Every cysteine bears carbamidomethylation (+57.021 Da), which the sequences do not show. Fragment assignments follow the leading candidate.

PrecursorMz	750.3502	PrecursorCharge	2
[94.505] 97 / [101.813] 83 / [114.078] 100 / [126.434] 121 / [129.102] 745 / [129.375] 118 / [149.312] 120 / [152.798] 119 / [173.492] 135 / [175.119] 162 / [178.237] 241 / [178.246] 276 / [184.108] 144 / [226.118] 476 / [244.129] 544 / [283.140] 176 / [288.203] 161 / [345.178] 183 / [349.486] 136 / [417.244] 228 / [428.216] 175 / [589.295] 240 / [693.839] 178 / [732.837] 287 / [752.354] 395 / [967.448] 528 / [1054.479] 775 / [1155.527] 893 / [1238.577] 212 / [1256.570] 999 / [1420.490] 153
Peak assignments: y(1)+ 175.12; b(2)-H2O+ 226.12; b(2)+ 244.13; y(2)+ 288.20; b(3)+ 345.18; y(3)+ 417.24; b(4)-H2O+ 428.22; y(5)+ 589.30; y(6)+ 752.35; y(8)+ 967.45; y(9)+ 1054.48; y(10)+ 1155.53; y(11)+ 1256.57
Suggested sequence: DKTTSSQYGDELR
Match confidence: almost certain, 99%
Alternative assignments: none in contention
Modifications: none
Mass error: -2.7 ppm
Residues the ladder does not order: D1-K2, S6-Q7, G9-D10

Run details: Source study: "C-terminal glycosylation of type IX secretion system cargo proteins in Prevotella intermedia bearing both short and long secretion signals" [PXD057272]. The sample is from Prevotella intermedia ATCC 25611 = DSM 20706. Experimental condition: strain: ATCC 25611; medium: brain-heart infusion and tryptic soy broth with hemin, vitamin K and cysteine; time: 24 h growth. Peptides were produced with trypsin as the protease. The spectra come from Orbitrap Fusion Lumos, and fragmentation was by HCD.